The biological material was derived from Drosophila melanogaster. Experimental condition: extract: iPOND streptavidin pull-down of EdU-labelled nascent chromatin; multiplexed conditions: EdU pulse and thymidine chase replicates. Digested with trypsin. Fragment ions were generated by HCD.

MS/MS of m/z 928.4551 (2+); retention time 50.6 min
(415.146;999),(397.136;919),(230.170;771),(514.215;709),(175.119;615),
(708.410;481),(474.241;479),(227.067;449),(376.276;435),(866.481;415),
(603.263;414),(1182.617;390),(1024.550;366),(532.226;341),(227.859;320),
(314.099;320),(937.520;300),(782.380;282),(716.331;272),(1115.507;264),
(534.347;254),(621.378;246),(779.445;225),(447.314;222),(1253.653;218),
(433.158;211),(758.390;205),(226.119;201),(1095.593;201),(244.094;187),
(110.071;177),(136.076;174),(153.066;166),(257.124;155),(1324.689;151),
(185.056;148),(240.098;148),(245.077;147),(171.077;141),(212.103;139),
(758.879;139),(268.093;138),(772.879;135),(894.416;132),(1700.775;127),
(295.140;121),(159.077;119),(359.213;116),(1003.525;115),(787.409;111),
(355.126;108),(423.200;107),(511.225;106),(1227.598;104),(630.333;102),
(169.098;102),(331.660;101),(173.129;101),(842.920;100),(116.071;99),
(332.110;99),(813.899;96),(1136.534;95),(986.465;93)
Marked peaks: 376.28 y1, 447.31 y2, 534.35 y3, 621.38 y4, 708.41 y5, 779.45 y6, 866.48 y7, 937.52 y8, 1024.55 y9, 1095.59 y10, 1182.62 y11, 1253.65 y12, 1324.69 y13, 245.08 b2, 332.11 b3, 433.16 b4, 532.23 b5, 603.26 b6, 227.07 b2-H2O, 314.10 b3-H2O, 415.15 b4-H2O, 514.22 b5-H2O, 159.08 int AS, 230.17 intact tag
Likeliest peptide: [+42.0106]-SDSTVAASASASASSSAK[+229.1629] 99%
Mods: acetylation on the N-terminus and a TMT 6/10/11-plex tag on K18
Monoisotopic mass: 1854.9010 Da
Cleavages seen: 16 of 17
Protein's organism: Drosophila melanogaster
Order taken from the database: S1-D2